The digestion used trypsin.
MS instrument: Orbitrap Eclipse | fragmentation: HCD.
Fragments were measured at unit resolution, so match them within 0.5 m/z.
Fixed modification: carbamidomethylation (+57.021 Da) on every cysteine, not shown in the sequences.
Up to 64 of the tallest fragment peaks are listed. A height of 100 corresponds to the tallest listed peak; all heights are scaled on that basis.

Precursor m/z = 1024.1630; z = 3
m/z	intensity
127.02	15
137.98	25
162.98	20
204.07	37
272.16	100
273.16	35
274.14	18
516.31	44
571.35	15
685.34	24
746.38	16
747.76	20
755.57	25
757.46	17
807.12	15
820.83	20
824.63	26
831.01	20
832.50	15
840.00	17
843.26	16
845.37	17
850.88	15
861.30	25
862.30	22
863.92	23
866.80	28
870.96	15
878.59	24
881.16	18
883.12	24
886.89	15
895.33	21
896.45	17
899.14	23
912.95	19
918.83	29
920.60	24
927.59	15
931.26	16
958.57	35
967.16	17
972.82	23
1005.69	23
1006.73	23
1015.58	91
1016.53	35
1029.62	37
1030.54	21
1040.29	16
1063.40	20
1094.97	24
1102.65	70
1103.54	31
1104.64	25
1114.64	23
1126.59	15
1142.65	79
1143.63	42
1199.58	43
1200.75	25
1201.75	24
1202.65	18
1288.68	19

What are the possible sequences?
RTLNAEGTDALGPNVDGTSVSPGDTEPMIR
Confidence: near certain, 99%

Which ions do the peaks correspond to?
- 516.31: y4
- 746.38: y6
- 861.30: y7
- 1015.58: y9
- 1102.65: y10
- 1288.68: y12
- 831.01: y16^2
- 685.34: b6
- 958.57: b9
- 1029.62: b10
- 1142.65: b11
- 1199.58: b12
- 755.57: b15^2
- 832.50: b17-18^2
- 883.12: b18-18^2
- 1114.64: y22^2 or a11
- 1016.53: y9 isotope
- 1030.54: b10 isotope
- 1103.54: y10 isotope
- 1143.63: b11 isotope
- 1200.75: b12 isotope

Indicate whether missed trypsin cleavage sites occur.
Cleavage did not occur after R1; the total is 1.

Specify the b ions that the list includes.
b6, b9, b10, b11, b12 and b15.